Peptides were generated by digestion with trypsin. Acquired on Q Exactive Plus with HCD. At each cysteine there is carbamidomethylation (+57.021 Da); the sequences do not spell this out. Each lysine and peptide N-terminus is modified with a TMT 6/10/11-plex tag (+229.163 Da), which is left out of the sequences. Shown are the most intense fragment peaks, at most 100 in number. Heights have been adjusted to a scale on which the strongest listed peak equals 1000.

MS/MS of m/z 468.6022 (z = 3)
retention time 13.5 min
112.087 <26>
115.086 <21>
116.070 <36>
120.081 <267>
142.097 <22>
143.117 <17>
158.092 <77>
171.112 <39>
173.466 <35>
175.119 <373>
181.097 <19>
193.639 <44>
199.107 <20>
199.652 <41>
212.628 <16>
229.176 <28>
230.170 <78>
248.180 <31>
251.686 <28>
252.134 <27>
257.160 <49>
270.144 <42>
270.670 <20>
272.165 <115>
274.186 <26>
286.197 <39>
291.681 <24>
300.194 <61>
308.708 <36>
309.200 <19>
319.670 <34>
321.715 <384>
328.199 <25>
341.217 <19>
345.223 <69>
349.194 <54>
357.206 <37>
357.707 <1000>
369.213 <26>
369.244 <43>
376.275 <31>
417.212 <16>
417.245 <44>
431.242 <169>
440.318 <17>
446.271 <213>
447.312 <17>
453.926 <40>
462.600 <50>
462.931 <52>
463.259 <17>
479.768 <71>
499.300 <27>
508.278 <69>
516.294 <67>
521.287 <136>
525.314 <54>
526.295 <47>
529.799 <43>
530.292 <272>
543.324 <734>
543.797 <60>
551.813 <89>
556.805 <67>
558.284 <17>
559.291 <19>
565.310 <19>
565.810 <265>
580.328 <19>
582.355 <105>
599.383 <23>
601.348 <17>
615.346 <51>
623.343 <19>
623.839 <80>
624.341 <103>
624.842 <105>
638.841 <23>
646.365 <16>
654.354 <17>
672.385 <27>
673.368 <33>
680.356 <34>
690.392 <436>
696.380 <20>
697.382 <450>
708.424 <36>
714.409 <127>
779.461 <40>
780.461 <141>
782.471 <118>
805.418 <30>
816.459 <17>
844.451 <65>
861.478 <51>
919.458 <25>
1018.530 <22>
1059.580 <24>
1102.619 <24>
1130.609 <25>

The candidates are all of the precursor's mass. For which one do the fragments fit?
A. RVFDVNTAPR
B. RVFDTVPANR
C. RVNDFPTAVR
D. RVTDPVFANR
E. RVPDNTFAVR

Answer: C

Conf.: 99%
Explained peaks: 112.087 = immonium R-NH3, 120.081 = immonium F, 143.117 = internal-AV-CO, 158.092 = y1-NH3+, 171.112 = internal-AV, 175.119 = y1+, 181.097 = internal-PT-H2O, 193.639 = b1++, 199.107 = internal-PT, 230.170 = tag ion, 252.134 = internal-PTA-H2O, 257.160 = y2-NH3+, 270.144 = internal-PTA, 272.165 = y5++, 274.186 = y2+, 291.681 = b3-NH3++, 300.194 = b3++, 328.199 = y3-NH3+, 345.223 = y3+, 349.194 = b4-NH3++, 357.707 = b4++, 369.213 = internal-PTAV, 417.212 = internal-FPTA, 431.242 = b5++, 446.271 = y4+, 462.600 = p-H2O+++, 462.931 = p-NH3+++, 479.768 = b6++, 521.287 = b7-H2O++, 525.314 = y5-H2O+, 526.295 = y5-NH3+, 530.292 = b7++, 543.324 = y5+, 556.805 = b8-H2O++, 565.810 = b8++, 582.355 = b3-NH3+, 599.383 = b3+, 615.346 = b9++, 672.385 = y6-H2O+, 673.368 = y6-NH3+, 690.392 = y6+, 697.382 = b4-NH3+, 714.409 = b4+, 805.418 = y7+, 844.451 = b5-NH3+, 861.478 = b5+, 919.458 = y8+, 1018.530 = y9+, 1059.580 = b7+, 1102.619 = a8+, 1130.609 = b8+